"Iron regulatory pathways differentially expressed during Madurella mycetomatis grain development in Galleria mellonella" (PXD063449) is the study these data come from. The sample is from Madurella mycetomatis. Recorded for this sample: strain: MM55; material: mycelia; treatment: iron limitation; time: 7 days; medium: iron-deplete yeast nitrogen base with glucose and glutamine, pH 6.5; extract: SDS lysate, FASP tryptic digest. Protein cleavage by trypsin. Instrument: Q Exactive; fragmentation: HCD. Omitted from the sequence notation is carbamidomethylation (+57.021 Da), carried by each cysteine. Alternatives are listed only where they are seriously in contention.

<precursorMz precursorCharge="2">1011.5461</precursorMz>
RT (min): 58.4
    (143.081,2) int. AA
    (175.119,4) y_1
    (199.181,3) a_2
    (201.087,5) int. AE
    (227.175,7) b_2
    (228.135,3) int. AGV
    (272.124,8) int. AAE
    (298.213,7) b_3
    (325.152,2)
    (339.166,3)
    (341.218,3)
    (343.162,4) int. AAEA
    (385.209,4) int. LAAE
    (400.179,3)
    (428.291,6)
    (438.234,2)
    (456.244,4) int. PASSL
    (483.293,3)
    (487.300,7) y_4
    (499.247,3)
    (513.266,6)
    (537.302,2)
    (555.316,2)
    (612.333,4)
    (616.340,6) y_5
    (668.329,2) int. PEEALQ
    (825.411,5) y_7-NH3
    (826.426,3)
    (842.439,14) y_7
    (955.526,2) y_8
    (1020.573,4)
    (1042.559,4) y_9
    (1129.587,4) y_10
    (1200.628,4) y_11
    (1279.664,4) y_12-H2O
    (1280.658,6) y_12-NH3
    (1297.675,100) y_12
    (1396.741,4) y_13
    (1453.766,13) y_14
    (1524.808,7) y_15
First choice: LLAAEAGVPASSLPEEALQR
P(correct): 0.99
Modified residues: none
Molecular formula: C88H148N24O30
Bonds covered: 14 of 19